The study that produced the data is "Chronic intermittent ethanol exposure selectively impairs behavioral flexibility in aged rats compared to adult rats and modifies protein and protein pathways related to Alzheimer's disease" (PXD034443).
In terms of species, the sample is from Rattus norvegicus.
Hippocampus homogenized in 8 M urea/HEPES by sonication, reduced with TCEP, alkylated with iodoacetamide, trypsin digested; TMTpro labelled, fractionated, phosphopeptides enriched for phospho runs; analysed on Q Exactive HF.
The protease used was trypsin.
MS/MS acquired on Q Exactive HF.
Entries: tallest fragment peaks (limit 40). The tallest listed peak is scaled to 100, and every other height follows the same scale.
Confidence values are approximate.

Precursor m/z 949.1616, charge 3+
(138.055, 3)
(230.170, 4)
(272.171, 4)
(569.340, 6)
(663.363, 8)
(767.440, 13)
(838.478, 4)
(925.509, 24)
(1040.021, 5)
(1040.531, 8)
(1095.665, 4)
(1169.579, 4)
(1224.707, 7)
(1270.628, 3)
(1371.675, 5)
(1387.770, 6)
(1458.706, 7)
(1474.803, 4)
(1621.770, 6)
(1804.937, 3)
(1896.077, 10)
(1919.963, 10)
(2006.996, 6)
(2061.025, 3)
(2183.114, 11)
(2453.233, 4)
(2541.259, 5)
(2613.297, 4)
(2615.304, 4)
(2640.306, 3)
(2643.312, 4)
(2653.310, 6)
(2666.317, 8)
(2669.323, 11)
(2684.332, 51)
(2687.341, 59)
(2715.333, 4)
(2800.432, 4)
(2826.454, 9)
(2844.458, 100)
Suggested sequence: [TMTpro]-SGVDK[TMTpro]EYSTTEDSAPTPSLPR
Confidence: 99%
Next best: none in contention
Formula: C110[13C]14H199N27[15N]4O44; Monoisotopic mass: 2844.4638 Da; Precursor mass error: -0.3 ppm; Explained intensity: 29%; Bonds covered: 13 of 20; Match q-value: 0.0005; Neutral mass: 2844.463 Da; Stretches of unproven order: S1-D4, P15-T16, P17-L19, P20-R21
Annotated peaks: 272.171 -> y2 | 569.340 -> y5 | 767.440 -> y7 | 838.478 -> y8 | 925.509 -> y9 | 1040.531 -> y10 | 1169.579 -> y11 | 1270.628 -> y12 | 1371.675 -> y13 | 1458.706 -> y14 | 1621.770 -> y15 | 2183.114 -> y17 | 663.363 -> b4 | 1095.665 -> b5 | 1224.707 -> b6 | 1387.770 -> b7 | 1474.803 -> b8 | 1040.021 -> b14(2+) | 2061.025 -> b14-18